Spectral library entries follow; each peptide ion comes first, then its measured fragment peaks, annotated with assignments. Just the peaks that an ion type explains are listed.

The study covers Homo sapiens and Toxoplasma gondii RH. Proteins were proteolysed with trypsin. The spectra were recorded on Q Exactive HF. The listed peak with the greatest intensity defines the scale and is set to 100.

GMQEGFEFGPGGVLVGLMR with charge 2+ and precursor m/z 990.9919
120.081 3 [immonium F]
175.120 3 [y1]
258.109 3 [internal QE]
317.131 3 [b3]
476.266 8 [y4]
503.188 3 [b5]
688.418 7 [y6]
998.574 55 [y10]
1055.604 100 [y11]
1202.672 91 [y12]
1331.730 58 [y13]
1535.775 32 [y15]
ID confidence: 0.99

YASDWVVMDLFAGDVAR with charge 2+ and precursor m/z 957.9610
120.081 1 [immonium F]
136.076 1 [immonium Y]
175.119 1 [y1]
207.113 1 [a2]
235.108 1 [b2]
345.226 4 [y3]
389.145 3 [internal SDW]
437.168 2 [b4]
488.214 2 [internal SDWV]
517.274 3 [y5]
588.312 4 [y6]
722.313 3 [b6]
735.376 7 [y7]
848.458 24 [y8]
963.486 22 [y9]
1094.531 73 [y10]
1193.599 100 [y11]
1292.668 37 [y12]
ID confidence: 0.99